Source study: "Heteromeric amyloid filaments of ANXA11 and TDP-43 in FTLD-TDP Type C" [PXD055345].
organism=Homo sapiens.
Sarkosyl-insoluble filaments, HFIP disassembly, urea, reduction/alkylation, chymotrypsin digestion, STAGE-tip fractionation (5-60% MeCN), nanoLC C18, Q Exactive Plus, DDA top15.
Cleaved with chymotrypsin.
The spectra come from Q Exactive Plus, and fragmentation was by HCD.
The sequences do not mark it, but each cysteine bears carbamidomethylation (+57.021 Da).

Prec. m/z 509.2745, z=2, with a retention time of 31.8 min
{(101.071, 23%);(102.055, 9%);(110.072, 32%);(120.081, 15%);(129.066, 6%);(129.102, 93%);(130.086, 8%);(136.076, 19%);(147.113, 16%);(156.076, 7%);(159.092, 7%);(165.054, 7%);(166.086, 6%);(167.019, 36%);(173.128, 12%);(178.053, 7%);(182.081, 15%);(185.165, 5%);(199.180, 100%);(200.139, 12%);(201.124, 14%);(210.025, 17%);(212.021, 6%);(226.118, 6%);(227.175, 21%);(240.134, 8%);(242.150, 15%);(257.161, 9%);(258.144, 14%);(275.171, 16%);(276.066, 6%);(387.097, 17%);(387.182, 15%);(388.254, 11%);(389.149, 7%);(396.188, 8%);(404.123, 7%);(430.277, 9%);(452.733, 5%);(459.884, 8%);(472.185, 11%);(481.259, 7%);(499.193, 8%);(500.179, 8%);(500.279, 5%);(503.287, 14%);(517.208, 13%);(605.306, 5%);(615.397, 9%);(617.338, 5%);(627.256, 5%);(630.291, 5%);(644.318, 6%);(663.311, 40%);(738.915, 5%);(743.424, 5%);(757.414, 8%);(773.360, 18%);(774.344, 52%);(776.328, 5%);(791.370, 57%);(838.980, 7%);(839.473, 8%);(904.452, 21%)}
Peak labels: y1 at 147.113, y2 at 275.171, y3 at 388.254, y5 at 663.311, y6 at 791.370, y6 2+ at 396.188, y7 at 904.452, y7 2+ at 452.733, b2 at 227.175, b5 at 630.291, y1-H2O at 129.102, y1-NH3 at 130.086, y2-H2O at 257.161, y2-NH3 at 258.144, y6-H2O at 773.360, y6-NH3 at 774.344, y6-H2O 2+ at 387.182, a2 at 199.180, internal LQ at 242.150, internal CD at 276.066, internal CDI at 389.149, internal QCD at 404.123, internal LQCD at 517.208, Q immonium at 101.071
Peptide candidates:
1. LLQCDIQK (confident)
Formula: C43H76N12O14S
Calculated monoisotopic mass: 1016.5325 Da
Precursor error: +1.9 ppm
Explained intensity: 59%
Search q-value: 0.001
Precursor neutral mass: 1016.534 Da
Residues the ladder does not order: C4-D5